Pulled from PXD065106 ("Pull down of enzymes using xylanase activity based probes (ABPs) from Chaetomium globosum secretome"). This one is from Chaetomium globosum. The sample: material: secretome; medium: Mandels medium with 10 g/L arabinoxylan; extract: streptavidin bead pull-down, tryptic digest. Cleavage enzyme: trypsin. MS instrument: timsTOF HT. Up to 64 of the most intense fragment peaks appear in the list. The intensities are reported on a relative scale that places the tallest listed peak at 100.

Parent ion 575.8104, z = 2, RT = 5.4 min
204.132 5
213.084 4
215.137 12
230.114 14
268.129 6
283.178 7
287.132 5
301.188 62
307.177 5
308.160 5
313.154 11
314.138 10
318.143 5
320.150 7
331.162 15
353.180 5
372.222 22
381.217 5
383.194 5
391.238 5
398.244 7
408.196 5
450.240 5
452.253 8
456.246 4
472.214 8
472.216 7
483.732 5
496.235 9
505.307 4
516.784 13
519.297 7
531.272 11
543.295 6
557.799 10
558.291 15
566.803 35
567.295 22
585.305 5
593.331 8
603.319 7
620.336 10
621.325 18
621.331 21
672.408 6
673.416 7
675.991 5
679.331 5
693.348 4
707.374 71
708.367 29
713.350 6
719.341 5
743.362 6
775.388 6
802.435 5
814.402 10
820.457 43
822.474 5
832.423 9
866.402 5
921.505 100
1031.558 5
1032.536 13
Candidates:
1. TQTLSTFAPGK - 99%
Modifications: none | Calculated mass: 1149.6030 Da | Mass error: +2.8 ppm | Intensity explained: 61% | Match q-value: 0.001 | Source protein: 6-phosphogluconolactonase (CHGG_09577, Q2GR27) | Position in protein: 224-234 | Organism: Chaetomium globosum | Order not shown by the fragments: T1-Q2, G10-K11
Peak annotations: y9 (921.505); y7 (707.374); y3 (301.188); y8 (820.457); prec-18^2 (566.803); y4 (372.222); prec-17^2 (567.295); b3 (331.162); b2 (230.114); y10-17 (1032.536); b3-18 (313.154); b5 (531.272); b3-17 (314.138); y6 (620.336); b8-18 (832.423); y9-18^2 (452.253); y6-17 (603.319); y3-18 (283.178); y5 (519.297); y10-18 (1031.558); y2 (204.132); y8-18 (802.435); b2-17 (213.084)